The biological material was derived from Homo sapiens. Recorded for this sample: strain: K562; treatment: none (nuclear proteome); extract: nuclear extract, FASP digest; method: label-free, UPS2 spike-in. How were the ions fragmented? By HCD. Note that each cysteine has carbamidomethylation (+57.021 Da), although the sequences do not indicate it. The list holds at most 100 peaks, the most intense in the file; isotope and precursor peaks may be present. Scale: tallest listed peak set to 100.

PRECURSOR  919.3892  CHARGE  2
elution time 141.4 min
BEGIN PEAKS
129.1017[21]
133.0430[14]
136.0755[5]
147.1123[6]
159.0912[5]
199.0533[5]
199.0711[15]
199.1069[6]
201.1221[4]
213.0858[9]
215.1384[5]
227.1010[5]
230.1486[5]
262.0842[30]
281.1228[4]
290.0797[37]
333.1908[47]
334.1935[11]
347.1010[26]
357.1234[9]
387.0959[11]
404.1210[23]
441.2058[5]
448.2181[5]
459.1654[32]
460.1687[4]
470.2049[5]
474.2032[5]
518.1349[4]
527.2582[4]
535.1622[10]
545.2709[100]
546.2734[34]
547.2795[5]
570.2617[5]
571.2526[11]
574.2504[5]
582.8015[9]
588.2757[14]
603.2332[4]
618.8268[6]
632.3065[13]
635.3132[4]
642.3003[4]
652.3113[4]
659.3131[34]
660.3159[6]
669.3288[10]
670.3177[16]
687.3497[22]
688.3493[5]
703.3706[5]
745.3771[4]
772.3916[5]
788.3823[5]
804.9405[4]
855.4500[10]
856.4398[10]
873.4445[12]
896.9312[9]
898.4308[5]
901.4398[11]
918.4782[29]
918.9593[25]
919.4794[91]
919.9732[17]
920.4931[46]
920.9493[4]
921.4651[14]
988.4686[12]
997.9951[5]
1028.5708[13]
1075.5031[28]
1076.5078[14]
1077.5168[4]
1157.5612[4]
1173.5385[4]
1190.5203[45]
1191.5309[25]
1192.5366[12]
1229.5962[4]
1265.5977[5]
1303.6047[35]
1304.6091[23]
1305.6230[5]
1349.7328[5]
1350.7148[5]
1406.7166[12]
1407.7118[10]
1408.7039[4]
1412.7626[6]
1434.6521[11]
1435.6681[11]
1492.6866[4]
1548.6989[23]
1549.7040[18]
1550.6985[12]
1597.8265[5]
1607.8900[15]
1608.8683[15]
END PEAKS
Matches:
- CEGGMLDSDTLNPDWK: 0.99
Theoretical neutral mass: 1836.7659 Da; Share of listed intensity explained: 52%; Precursor neutral mass: 1836.764 Da; Residues the ladder does not order: C1-E2
Peaks accounted for: 129.10 (y1-H2O), 133.04 (a1), 147.11 (y1), 159.09 (imm W), 213.09 (internal-PD), 215.14 (internal-TL), 262.08 (a2), 290.08 (b2), 333.19 (y2), 334.19 (y2 isotope), 347.10 (b3), 404.12 (b4), 448.22 (y3), 527.26 (y4-H2O), 535.16 (b5), 545.27 (y4), 546.27 (y4 isotope), 547.28 (y4 2nd isotope), 652.31 (y11(2+)), 659.31 (y5), 660.32 (y5 isotope), 772.39 (y6), 873.44 (y7), 988.47 (y8), 1075.50 (y9), 1076.51 (y9 isotope), 1077.52 (y9 2nd isotope), 1190.52 (y10), 1191.53 (y10 isotope), 1192.54 (y10 2nd isotope), 1303.60 (y11), 1304.61 (y11 isotope), 1305.62 (y11 2nd isotope), 1434.65 (y12), 1548.70 (y14), 1549.70 (y14 isotope), 1550.70 (y14 2nd isotope)